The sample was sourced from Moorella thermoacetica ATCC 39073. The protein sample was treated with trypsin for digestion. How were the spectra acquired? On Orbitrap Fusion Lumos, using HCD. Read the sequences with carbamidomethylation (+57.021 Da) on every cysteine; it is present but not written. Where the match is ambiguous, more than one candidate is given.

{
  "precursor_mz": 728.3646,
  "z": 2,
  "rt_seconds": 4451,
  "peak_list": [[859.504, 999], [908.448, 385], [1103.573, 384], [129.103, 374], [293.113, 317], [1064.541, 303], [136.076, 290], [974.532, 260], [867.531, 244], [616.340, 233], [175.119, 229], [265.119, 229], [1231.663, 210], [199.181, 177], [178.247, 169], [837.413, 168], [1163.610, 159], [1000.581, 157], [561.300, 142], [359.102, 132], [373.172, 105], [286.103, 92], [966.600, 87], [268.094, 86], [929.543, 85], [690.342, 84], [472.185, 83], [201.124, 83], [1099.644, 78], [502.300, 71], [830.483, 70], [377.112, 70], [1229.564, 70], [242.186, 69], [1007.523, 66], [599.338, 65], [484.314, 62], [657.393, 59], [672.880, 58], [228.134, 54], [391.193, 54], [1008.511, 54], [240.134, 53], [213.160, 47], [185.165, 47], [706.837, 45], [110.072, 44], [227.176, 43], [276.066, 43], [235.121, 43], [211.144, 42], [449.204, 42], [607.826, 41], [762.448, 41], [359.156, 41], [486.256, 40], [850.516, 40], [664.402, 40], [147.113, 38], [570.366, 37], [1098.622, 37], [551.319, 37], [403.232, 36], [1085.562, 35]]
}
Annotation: 136.076 immonium Y | 175.119 y1 | 228.134 internal GVA | 265.119 a2 | 293.113 b2 | 391.193 y3 | 449.204 b4 | 561.300 y5 | 690.342 y6 | 837.413 y7 | 908.448 y8 | 1007.523 y9 | 1064.541 y10 | 1163.610 y11
ID: YEVGVAFEGISER - 90%
Chemical formula: C65H98N16O22
Bonds covered: 9 of 12
Neutral mass: 1454.715 Da
Probably mixed in: DCTIVPISGPVIGK, charge 2, m/z 728.40; its peaks: 147.113 y1 | 276.066 b2 | 377.112 b3 | 570.366 y6 | 657.393 y7 | 867.531 y9 | 966.600 y10